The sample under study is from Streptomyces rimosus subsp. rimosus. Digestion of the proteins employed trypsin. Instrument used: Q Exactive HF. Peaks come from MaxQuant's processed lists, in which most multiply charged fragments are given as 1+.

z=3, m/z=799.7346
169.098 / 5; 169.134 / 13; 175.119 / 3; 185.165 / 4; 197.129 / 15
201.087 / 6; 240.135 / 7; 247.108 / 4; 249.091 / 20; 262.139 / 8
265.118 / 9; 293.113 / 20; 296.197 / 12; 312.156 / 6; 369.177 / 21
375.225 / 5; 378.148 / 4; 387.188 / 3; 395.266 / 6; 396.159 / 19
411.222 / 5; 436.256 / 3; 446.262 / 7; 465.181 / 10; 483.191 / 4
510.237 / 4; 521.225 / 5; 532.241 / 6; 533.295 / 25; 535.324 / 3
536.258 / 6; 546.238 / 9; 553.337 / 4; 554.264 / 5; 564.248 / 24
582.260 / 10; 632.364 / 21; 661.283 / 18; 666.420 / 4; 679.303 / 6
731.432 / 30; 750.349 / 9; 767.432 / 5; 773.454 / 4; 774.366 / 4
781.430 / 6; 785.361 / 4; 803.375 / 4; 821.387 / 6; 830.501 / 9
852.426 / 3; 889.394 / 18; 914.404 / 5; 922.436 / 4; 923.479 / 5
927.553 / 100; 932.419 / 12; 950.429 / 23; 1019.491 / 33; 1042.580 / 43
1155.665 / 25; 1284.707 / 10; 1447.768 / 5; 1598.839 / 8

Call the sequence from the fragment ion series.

The neutral mass of the precursor (m/z 799.7346, 3+) is 2396.182 Da.

Beginning at water plus a proton (19.018), read the y ions from the C-terminus:
y2 262.139: +243.121 = possibly D + K, or R + S (order not shown)
y3 375.225: +113.086 = L/I
y4 446.262: +71.037 = A
y5 533.295: +87.033 = S
y6 632.364: +99.069 = V
y7 731.432: +99.068 = V
y8 830.501: +99.069 = V
y9 927.553: +97.052 = P
y10 1042.580: +115.027 = D
y11 1155.665: +113.085 = L/I
y12 1284.707: +129.042 = E
y13 1447.768: +163.061 = Y
From the final y ion to the whole peptide (MH+): 949.42 = a gap (residues unknown)

b ions in order from the N-terminus, measured from a proton (1.007):
b2 249.091: +248.084 = possibly M(+15.99) + T (order not shown)
b3 396.159: +147.068 = F
b4 483.191: +87.032 = S
b5 582.260: +99.069 = V
b7 750.349: +168.089 = possibly A + P (order not shown)
b8 821.387: +71.038 = A
b9 950.429: +129.042 = E

These steps get as far as [248.084 Da]FSV[168.089 Da]AEYELDPVVVSAL[243.121 Da], leaving the gaps open. Each L may be isoleucine.

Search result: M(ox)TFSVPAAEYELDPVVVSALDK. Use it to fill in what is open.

- M(ox)T: calculated 248.083, observed 248.084
- PA: calculated 168.090, observed 168.089
- DK: calculated 243.122, observed 243.121
Total: 2396.182 Da calculated, 2396.182 Da from the precursor.

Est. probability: 99%
Peak annotations: 927.553 (y9); 1042.580 (y10); 731.432 (y7); 533.295 (y5); 1155.665 (y11); 564.248 (b5-H2O); 950.429 (b9); 632.364 (y6); 369.177 (PAAE internal); 249.091 (b2); 293.113 (EY internal); 396.159 (b3); 661.283 (PAAEYE internal); 197.129 (VP internal); 169.134 (VP-CO internal); 932.419 (b9-H2O); 296.197 (PVV internal); 465.181 (b4-H2O); 1284.707 (y12); 582.260 (b5); 265.118 (EY-CO internal); 750.349 (b7); 830.501 (y8); 262.139 (y2); 446.262 (y4); 240.135 (PAA internal); 395.266 (PVVV internal); 312.156 (DPV internal); 532.241 (PAAEY internal); 821.387 (b8); 201.087 (AE internal); 411.222 (DPVV internal); 1447.768 (y13); 375.225 (y3); 554.264 (a5); 169.098 (PA internal); 521.225 (YELD internal); 483.191 (b4); 803.375 (b8-H2O); 922.436 (a9); 378.148 (b3-H2O); 553.337 (PVVVSA internal); 387.188 (SALD internal)